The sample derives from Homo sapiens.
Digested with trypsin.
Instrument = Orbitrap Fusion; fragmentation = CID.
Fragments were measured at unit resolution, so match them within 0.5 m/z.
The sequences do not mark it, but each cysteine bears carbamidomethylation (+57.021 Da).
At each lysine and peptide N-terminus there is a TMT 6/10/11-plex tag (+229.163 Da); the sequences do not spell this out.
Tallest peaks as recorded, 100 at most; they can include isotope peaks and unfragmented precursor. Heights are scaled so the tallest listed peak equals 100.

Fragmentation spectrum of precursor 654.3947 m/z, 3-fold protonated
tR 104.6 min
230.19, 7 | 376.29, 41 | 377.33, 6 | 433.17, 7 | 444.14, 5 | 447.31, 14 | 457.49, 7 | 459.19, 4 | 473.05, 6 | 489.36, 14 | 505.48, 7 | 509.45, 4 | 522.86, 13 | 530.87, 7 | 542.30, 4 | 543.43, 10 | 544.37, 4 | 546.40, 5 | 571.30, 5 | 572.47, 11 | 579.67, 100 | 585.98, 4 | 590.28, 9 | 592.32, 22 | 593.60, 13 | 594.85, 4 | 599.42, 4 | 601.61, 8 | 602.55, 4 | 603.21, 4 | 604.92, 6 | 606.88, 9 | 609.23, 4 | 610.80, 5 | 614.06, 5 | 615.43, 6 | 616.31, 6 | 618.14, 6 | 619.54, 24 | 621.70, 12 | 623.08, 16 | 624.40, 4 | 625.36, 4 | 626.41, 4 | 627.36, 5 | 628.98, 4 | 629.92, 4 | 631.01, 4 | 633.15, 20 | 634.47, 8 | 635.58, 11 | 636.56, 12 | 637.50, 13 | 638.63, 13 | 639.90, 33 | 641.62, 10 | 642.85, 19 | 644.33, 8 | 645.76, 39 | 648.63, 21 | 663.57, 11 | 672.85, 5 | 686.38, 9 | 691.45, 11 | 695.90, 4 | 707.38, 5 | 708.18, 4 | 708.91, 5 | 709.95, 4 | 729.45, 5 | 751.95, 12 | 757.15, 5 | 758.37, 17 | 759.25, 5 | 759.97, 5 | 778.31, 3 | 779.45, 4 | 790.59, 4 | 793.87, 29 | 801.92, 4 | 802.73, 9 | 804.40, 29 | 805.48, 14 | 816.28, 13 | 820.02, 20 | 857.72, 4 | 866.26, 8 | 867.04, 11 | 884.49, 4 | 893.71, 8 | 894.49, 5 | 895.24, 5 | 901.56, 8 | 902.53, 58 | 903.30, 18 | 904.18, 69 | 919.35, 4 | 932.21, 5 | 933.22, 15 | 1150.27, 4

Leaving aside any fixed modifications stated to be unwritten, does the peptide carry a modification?
No reportable modification.

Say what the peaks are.
376.29 y1
592.32 y3
691.45 y4
804.40 y5
816.28 y12 2+
444.14 b2
543.43 b3
644.33 b4
579.67 b8 2+
793.87 b12 2+
648.63 prec-H2O 3+
377.33 y1 iso1
544.37 b3 iso1
805.48 y5 iso1

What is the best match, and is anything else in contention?
TLVTLREDLVSEK 99%

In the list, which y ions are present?
y1, y3, y4, y5 and y12.